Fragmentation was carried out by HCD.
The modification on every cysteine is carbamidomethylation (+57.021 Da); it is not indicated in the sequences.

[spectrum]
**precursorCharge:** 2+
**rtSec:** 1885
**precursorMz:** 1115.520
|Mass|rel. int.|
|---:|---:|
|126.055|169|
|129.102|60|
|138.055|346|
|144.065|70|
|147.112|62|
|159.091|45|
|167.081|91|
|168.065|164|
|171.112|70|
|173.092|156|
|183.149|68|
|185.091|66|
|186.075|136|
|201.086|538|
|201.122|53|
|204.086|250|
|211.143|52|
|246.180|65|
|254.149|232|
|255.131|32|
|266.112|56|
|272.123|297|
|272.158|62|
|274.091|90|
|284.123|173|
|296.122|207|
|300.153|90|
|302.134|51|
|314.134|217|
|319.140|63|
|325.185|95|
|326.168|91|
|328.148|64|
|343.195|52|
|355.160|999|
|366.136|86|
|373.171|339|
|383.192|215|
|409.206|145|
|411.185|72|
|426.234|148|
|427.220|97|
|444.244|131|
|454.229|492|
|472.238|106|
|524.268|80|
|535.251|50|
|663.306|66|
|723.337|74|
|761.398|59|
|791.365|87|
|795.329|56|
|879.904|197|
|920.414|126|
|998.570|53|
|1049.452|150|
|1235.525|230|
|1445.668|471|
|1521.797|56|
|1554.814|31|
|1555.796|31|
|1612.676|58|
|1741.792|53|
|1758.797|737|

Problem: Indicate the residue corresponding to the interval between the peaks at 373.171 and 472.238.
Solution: The interval measures 99.067 and matches valine (V), residue mass 99.068.

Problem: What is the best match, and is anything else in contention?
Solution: AEATVPSEPIWEEQQCEVK
Match confidence: very high, 99%

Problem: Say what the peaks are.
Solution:
  129.102 y1-H2O
  147.112 y1
  159.091 immonium W
  167.081 int PS-H2O
  173.092 a2
  183.149 int PI-CO
  185.091 int PS
  201.086 b2
  201.122 int TV
  211.143 int PI
  246.180 y2
  254.149 int ATV-H2O
  272.123 b3
  272.158 int ATV
  284.123 int EAT-H2O
  296.122 int PSE-H2O
  302.134 int EAT
  314.134 int PSE
  355.160 b4-H2O
  373.171 b4
  411.185 int PSEP
  427.220 int SEPI
  444.244 a5
  454.229 b5-H2O
  472.238 b5
  524.268 int PSEPI
  535.251 y4
  663.306 y5
  723.337 y11 2+
  791.365 y6
  879.904 y14 2+
  920.414 y7
  1049.452 y8
  1235.525 y9
  1445.668 y11
  1758.797 y14

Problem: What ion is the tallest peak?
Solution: The signal at m/z 355.160 corresponds to b4-H2O, namely the first 4 residues (AEAT), charge 1+ after loss of water.

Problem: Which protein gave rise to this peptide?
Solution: Thrombomodulin (THBD, P07204), residues 143 to 161.

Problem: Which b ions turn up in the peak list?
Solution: b2, b3, b4 and b5.

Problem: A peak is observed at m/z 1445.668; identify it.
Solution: At m/z 1445.668 the ion is y11, which denotes the last 11 residues (PIWEEQQCEVK), charge 1+.